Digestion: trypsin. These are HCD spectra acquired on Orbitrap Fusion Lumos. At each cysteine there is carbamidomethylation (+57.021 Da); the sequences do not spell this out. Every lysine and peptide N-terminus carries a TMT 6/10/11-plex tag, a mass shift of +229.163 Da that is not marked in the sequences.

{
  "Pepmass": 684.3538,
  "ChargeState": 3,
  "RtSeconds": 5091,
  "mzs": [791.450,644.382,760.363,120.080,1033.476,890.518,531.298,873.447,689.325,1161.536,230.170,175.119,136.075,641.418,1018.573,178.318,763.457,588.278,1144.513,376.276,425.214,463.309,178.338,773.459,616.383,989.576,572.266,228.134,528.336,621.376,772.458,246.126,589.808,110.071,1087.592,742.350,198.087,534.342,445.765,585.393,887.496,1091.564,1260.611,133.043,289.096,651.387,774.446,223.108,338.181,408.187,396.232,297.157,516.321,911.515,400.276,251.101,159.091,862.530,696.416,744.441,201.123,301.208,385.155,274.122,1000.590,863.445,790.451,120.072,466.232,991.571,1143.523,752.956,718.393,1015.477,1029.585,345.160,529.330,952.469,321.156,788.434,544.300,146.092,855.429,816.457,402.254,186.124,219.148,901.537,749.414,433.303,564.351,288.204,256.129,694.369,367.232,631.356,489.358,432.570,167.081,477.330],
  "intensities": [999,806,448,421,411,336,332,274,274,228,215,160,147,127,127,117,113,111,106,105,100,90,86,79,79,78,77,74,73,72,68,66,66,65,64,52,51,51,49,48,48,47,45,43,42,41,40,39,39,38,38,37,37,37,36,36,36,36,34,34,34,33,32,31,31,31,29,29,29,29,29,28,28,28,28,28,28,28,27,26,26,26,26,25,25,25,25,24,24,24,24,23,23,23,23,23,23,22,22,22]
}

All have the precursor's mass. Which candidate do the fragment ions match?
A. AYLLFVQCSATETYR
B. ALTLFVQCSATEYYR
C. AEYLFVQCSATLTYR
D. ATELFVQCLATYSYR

D = ATELFVQCLATYSYR. Matching b and y ions: 3 for A, 3 for B, 3 for C and 17 for D.

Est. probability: 99%
Matched peaks:
120.080 → imm. F
133.043 → imm. C(cam)
136.075 → imm. Y
175.119 → y_1
223.108 → internal-YS-28
228.134 → internal-VQ
230.170 → cleaved tag
246.126 → internal-CL-28
251.101 → internal-YS
274.122 → internal-CL
289.096 → internal-QC
301.208 → b_1
321.156 → y_2-17
338.181 → y_2
345.160 → internal-CLA
402.254 → b_2
408.187 → y_3-17
425.214 → y_3
531.298 → b_3
572.266 → y_9-18^2
588.278 → y_4
616.383 → a_4
644.382 → b_4
689.325 → y_5
742.350 → y_6-18
760.363 → y_6
763.457 → a_5
791.450 → b_5
855.429 → y_7-18
862.530 → a_6
873.447 → y_7
890.518 → b_6
1018.573 → b_7
1033.476 → y_8
1143.523 → y_9-18
1144.513 → y_9-17
1161.536 → y_9
1260.611 → y_10